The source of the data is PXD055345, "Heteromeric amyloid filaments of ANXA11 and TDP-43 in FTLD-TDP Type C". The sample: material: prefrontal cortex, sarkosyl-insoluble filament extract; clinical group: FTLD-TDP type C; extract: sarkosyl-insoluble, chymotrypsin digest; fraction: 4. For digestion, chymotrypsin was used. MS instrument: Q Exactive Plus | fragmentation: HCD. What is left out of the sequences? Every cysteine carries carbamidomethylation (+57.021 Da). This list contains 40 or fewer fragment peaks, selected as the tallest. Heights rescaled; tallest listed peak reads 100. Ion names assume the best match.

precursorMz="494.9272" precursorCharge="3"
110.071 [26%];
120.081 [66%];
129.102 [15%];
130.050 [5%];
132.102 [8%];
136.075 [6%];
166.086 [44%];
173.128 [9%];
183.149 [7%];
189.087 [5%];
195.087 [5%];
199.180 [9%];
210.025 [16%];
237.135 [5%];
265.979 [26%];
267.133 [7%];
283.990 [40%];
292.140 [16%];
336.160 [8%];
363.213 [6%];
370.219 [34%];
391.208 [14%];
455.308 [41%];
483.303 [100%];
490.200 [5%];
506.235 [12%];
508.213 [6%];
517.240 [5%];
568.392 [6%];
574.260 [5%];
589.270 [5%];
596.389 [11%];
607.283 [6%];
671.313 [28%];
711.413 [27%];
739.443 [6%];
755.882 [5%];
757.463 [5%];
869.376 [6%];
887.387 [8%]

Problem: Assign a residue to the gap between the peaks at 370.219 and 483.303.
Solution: Peak-to-peak difference 113.084; matches leucine or isoleucine (L/I), residue mass 113.084.

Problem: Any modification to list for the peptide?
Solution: No, there is none to report.

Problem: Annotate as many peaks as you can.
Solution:
- 483.303: b(4)
- 120.081: b(2)-NH3^2+
- 166.086: y(1)
- 455.308: a(4)
- 370.219: b(3)
- 671.313: y(6)
- 711.413: b(6)
- 110.071: imm H
- 292.140: int PGH
- 391.208: int PGHV
- 506.235: int PGHVD
- 596.389: b(5)
- 887.387: y(8)
- 336.160: y(6)^2+
- 568.392: a(5)
- 869.376: y(8)-H2O
- 237.135: int HV
- 517.240: y(4)
- 195.087: int GH
- 574.260: y(5)

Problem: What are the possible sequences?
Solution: RVNLIDTPGHVDF
Probability: 99%
Alternatives: none in contention